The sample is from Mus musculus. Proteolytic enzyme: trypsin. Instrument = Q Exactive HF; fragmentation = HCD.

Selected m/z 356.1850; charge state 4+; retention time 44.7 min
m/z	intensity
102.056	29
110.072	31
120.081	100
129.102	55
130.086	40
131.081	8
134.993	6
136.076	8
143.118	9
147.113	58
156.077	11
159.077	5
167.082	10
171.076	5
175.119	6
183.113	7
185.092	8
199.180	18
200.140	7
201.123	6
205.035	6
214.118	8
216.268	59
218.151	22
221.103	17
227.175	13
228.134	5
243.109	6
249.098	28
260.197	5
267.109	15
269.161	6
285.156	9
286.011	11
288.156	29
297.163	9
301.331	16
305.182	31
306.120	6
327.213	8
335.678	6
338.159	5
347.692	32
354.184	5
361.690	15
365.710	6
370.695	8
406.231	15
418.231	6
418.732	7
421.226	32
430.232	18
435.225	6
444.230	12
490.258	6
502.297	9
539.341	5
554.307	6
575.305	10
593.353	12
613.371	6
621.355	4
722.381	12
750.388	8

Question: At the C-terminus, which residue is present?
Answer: Residue: lysine (K).

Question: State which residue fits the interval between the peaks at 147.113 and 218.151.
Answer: gap=71.038; residue=alanine (A); residue mass=71.037

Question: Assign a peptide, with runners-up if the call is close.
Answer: EHGIRFFETSAK
Reliability: confident, 99%

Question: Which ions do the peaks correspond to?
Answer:
102.056 → a(1)
110.072 → Imm-H
120.081 → Imm-F
129.102 → y(1)-18
130.086 → y(1)-17
131.081 → int. SA-28
147.113 → y(1)
159.077 → int. SA
200.140 → y(2)-18
201.123 → y(2)-17
218.151 → y(2)
249.098 → b(2)-18
267.109 → b(2)
288.156 → y(3)-17
297.163 → b(5)^2
305.182 → y(3)
306.120 → b(3)-18
327.213 → int. GIR
361.690 → b(6)-18^2
370.695 → b(6)^2
406.231 → y(4)
435.225 → b(7)-18^2
444.230 → b(7)^2
575.305 → b(5)-18
722.381 → b(6)-18